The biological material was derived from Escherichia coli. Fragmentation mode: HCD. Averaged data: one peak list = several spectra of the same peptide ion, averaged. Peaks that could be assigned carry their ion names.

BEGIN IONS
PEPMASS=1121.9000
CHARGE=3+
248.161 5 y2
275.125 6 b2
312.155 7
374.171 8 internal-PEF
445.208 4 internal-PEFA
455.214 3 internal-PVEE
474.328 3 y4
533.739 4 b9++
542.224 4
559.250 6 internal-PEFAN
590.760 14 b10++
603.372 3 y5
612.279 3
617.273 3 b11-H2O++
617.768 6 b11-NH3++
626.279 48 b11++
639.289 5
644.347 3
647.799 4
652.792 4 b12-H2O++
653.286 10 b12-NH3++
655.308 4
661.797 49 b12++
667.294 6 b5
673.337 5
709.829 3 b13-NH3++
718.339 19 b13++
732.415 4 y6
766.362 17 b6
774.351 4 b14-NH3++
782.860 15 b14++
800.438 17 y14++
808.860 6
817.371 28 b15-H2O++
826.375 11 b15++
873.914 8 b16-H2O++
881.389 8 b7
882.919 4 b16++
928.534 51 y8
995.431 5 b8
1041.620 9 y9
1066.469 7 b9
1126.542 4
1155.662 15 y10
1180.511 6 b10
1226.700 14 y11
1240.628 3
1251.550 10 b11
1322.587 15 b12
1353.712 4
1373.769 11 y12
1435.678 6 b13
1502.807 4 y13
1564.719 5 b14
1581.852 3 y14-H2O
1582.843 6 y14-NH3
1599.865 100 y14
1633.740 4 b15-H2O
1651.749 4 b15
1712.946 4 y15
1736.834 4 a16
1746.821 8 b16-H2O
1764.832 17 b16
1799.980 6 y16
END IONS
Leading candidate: HHQTYVN(+0.98)NANAALESLPEFANLPVEELITK (prob. 0.90) or HHQTYVNN(+0.98)ANAALESLPEFANLPVEELITK (prob. 0.10)
Molecular formula: C150H231N39O49 | Calculated mass: 3362.6783 Da | Share of listed intensity explained: 93% | Protein match: Superoxide dismutase [Mn] (sodA, P00448) | Residues: 31-60 | Order taken from the database: Q3-Y5, P23-V24, T29-K30